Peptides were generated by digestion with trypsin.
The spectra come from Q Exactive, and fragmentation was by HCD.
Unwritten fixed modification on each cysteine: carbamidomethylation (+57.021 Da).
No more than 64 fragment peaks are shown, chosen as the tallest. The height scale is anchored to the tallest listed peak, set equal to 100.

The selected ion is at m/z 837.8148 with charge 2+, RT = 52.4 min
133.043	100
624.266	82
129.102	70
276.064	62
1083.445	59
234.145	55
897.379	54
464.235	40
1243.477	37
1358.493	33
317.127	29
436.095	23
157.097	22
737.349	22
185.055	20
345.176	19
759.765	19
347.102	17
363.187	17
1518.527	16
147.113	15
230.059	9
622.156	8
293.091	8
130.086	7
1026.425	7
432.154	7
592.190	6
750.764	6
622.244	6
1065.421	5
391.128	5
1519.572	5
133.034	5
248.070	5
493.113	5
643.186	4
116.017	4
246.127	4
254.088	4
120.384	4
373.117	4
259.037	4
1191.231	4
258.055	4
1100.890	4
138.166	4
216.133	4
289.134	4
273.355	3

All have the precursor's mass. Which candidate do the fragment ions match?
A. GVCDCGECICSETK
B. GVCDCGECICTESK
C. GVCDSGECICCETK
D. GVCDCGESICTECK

B. b and y ions matched in the spectrum: 16 for A, 18 for B, 9 for C and 13 for D.

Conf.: secure, 99%
Peak labels: a2 (129.102); y1-NH3 (130.086); immonium C(cam) (133.043); y1 (147.113); b2 (157.097); y2-H2O (216.133); y2 (234.145); int CD-CO (248.070); int CD (276.064); a3 (289.134); b3 (317.127); y3-H2O (345.176); int CGE (347.102); y3 (363.187); int CTE-H2O (373.117); int CTE (391.128); b4 (432.154); int CDC (436.095); y4 (464.235); int CDCG (493.113); b5 (592.190); y10^2 (622.244); y5 (624.266); y6 (737.349); y12-H2O^2 (750.764); y12^2 (759.765); y7 (897.379); y8 (1026.425); y9 (1083.445); y10 (1243.477); y11 (1358.493); y12 (1518.527)